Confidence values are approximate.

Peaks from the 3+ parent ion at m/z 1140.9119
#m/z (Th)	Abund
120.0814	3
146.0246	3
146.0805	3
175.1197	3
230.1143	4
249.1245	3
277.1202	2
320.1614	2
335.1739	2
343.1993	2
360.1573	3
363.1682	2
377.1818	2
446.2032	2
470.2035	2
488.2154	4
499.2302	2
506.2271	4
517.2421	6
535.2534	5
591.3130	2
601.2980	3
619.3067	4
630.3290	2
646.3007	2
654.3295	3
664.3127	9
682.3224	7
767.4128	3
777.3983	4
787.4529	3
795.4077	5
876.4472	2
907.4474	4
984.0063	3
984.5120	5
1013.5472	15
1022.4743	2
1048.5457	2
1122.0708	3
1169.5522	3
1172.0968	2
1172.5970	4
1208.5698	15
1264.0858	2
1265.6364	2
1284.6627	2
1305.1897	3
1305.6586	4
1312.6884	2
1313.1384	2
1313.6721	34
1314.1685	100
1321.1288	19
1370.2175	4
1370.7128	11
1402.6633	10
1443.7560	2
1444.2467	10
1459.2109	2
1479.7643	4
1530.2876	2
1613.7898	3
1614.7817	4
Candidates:
#1 TGGFTAFIPWTFQPANTAIDRDPEPAPAYLR: 90%
Mods: none | Elemental formula: C159H230N40O45 | Precursor mass error: +5.8 ppm | Intensity explained: 62% | Cleavages seen: 9 of 30 | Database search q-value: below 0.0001 | From protein: Cyclic dehypoxanthine futalosine synthase (mqnC, Q727U7) | Residues: 255-285 | Species: Nitratidesulfovibrio vulgaris | Measured neutral mass: 3419.714 Da | Order not shown by the fragments: T1-F4, T5-A6, P9-W10, T11-Q13, P14-D22, P23-E24, P25-L30
Ions assigned:
175.1197 → y1
787.4529 → y7
1013.5472 → y9
984.0063 → y18^2
1172.0968 → y21^2
1313.6721 → y23^2
1370.2175 → y24^2
363.1682 → b4
535.2534 → b6
682.3224 → b7
795.4077 → b8
446.2032 → b5-H2O
517.2421 → b6-H2O
664.3127 → b7-H2O
777.3983 → b8-H2O
335.1739 → a4
654.3295 → a7
767.4128 → a8
320.1614 → internal FTA
377.1818 → internal TFQ
120.0814 → imm(F)
984.5120 → y18^2 13C
1172.5970 → y21^2 13C
1314.1685 → y23^2 13C
1370.7128 → y24^2 13C

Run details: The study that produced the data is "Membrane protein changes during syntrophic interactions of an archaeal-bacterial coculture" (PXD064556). The study covers Nitratidesulfovibrio vulgaris str. Hildenborough and Methanococcus maripaludis S2. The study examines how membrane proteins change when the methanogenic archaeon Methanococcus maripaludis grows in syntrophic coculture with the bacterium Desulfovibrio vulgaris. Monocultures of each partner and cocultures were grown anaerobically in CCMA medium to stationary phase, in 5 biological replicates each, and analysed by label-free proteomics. Recorded for this sample: material: whole cells; medium: CCMA medium, anaerobic, 37 °C; time: stationary phase. The proteins were cleaved with trypsin. Setup: Orbitrap Exploris 480, HCD.